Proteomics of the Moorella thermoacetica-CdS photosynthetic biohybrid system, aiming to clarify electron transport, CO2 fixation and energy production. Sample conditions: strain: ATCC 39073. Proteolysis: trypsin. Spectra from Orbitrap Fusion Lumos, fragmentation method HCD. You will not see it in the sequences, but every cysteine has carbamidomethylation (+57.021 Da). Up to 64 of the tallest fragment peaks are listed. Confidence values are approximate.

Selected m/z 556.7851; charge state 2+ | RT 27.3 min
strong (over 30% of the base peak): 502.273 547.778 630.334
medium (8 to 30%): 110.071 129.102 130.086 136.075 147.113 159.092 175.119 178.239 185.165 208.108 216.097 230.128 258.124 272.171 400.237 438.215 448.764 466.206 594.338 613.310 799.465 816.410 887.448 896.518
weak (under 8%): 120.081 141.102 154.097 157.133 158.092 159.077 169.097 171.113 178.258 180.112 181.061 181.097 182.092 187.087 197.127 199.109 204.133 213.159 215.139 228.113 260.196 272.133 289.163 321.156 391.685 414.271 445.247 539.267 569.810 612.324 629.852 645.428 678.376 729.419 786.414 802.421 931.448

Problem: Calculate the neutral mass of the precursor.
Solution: That works out to 1111.556 Da: (m/z − 1.00728) × 2.

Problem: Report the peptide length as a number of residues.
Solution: It contains 10 residues.

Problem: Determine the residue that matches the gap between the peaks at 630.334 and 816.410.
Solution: The two peaks differ by 186.076; this matches tryptophan (W), residue mass 186.079.

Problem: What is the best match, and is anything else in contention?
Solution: QPAWQGGVNR
Confidence: very strong, 99%

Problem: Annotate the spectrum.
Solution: 141.102 (int. PA-28), 158.092 (y1-17), 159.092 (imm. W), 169.097 (int. PA), 175.119 (y1), 208.108 (b2-18), 230.128 (int. AW-28), 258.124 (int. AW), 272.133 (y2-17), 289.163 (y2), 445.247 (y4), 466.206 (b4-17), 502.273 (y5), 547.778 (prec-18(2+)), 613.310 (y6-17), 630.334 (y6), 816.410 (y7), 887.448 (y8)

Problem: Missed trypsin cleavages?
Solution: Zero missed sites.